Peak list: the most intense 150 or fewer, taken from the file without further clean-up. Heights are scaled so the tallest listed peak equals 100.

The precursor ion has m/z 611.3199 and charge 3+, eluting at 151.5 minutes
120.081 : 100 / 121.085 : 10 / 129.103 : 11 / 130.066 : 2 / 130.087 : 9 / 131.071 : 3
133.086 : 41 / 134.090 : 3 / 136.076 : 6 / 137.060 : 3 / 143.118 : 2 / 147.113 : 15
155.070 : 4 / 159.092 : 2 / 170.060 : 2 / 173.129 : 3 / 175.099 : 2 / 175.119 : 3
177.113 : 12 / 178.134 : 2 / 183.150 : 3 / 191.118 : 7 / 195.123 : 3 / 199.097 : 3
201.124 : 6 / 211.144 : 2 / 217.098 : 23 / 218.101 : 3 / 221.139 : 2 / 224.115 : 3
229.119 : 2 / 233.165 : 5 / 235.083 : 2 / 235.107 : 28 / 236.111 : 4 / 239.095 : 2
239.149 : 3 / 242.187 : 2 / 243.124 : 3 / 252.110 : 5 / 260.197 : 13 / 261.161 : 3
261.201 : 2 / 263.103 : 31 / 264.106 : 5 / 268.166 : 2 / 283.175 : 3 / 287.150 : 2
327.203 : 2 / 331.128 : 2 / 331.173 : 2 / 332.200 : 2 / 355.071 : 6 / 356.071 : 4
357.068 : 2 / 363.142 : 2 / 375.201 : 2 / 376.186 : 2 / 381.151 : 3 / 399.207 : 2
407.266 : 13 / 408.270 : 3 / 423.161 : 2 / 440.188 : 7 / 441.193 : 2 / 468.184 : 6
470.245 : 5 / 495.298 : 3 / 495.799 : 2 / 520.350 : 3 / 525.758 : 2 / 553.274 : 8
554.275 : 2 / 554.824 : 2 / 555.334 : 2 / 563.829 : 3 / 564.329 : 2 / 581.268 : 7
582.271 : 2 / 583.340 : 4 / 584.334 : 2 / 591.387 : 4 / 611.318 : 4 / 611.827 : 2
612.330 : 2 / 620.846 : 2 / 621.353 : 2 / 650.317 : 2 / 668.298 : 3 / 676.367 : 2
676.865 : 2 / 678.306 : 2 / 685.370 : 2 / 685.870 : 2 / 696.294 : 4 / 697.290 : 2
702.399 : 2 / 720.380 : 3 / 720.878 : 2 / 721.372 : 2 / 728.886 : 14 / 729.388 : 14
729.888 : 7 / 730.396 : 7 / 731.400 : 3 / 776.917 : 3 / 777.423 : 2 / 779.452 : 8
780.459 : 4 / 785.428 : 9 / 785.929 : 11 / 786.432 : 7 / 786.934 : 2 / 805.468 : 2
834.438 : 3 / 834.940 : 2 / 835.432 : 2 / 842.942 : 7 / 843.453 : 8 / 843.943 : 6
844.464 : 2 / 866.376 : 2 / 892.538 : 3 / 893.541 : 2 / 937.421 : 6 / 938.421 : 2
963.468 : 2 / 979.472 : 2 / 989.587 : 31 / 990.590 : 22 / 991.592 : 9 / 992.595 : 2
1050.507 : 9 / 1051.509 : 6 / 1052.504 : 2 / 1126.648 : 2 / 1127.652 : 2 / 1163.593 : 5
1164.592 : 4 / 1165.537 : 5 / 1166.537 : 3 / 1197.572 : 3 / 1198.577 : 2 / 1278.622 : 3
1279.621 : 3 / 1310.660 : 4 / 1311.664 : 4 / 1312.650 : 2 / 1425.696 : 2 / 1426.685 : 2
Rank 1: FDLSQ(+0.98)NHPLGMAIFLK
Probability: 0.70
Alternatives: FDLSQN(+0.98)HPLGMAIFLK, 0.25
These differ only in where the modification sits.
From protein: Fatty acid synthase (FASN, P49327)
Species: Homo sapiens
Assigned peaks, taking the likeliest candidate: 120.081 = imm F, 121.085 = imm F 13C, 129.103 = y1-18, 130.087 = y1-17, 147.113 = y1, 173.129 = internal-LS-28, 183.150 = internal-PL-28, 201.124 = internal-LS, 211.144 = internal-PL, 224.115 = internal-NH-28, 229.119 = internal-DL, 233.165 = internal-IF-28, 235.107 = a2, 236.111 = a2 13C, 242.187 = y2-18, 252.110 = internal-NH, 260.197 = y2, 261.161 = internal-IF, 261.201 = y2 13C, 263.103 = b2, 264.106 = b2 13C, 268.166 = internal-PLG, 331.128 = internal-SQ(+0.98)N, 332.200 = internal-AIF, 376.186 = b3, 381.151 = internal-Q(+0.98)NH, 399.207 = internal-PLGM, 407.266 = y3, 408.270 = y3 13C, 468.184 = internal-SQ(+0.98)NH, 470.245 = internal-PLGMA, 495.298 = y9(2+), 495.799 = y9(2+) 13C, 520.350 = y4, 563.829 = y10(2+), 564.329 = y10(2+) 13C, 591.387 = y5, 611.318 = parent(3+), 620.846 = y11(2+), 621.353 = y11(2+) 13C, 685.370 = y12(2+), 685.870 = y12(2+) 13C, 720.380 = y13-17(2+), 720.878 = y13-17(2+) 13C, 728.886 = y13(2+), 729.388 = y13(2+) 13C, 729.888 = y13(2+) 13C2, 730.396 = y13(2+) 13C3, 776.917 = y14-17(2+), 777.423 = y14-17(2+) 13C, 779.452 = y7, 780.459 = y7 13C, 785.428 = y14(2+), 785.929 = y14(2+) 13C, 786.432 = y14(2+) 13C2, 786.934 = y14(2+) 13C3, 842.942 = y15(2+), 892.538 = y8, 893.541 = y8 13C, 989.587 = y9, 990.590 = y9 13C, 991.592 = y9 13C2, 992.595 = y9 13C3, 1126.648 = y10, 1127.652 = y10 13C, 1425.696 = b13

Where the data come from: Derived from Homo sapiens. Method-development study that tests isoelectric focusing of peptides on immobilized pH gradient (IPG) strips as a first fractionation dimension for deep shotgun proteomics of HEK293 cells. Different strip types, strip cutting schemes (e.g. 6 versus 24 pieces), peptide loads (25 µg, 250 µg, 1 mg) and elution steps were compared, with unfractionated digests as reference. Sample conditions: run type: fraction series; strain: HEK293; material: cells; dose: 250 µg peptide; fraction: 06. Proteins were subjected to digestion with trypsin. The spectra were recorded with HCD fragmentation.